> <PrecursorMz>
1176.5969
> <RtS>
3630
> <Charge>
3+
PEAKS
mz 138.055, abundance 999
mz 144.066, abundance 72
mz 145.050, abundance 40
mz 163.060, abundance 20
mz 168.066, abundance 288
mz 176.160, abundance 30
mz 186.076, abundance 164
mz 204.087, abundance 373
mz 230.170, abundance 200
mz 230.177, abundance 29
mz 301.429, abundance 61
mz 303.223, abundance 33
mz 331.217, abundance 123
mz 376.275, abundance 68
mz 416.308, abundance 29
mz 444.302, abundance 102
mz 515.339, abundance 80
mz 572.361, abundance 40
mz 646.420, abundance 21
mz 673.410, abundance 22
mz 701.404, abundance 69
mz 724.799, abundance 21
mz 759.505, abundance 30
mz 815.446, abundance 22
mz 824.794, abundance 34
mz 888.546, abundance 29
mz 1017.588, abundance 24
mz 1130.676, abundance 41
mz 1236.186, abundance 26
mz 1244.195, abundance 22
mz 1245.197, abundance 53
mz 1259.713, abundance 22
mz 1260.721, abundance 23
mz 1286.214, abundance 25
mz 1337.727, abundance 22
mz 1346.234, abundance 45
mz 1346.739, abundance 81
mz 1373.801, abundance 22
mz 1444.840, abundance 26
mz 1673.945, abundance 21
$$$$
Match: unknown

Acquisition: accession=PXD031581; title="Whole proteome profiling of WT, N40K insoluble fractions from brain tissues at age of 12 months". The sample was prepared from Mus musculus. Insoluble proteome of hippocampus from 12-month-old wild-type and N40K transgenic mice (splicing-related Alzheimer's disease model) was profiled to find protein changes in insoluble fractions. Samples were TMT-multiplexed and fractionated by basic pH reverse-phase chromatography before LC-MS/MS. Sample details: run type: fraction series; material: hippocampus; time: 12 months of age; extract: RIPA-insoluble fraction (8 M urea, 2% SDS); tmt mix: wild type and N40K transgenic; fraction: 35. Cleaved with trypsin. Spectra were recorded on Q Exactive HF using HCD fragmentation.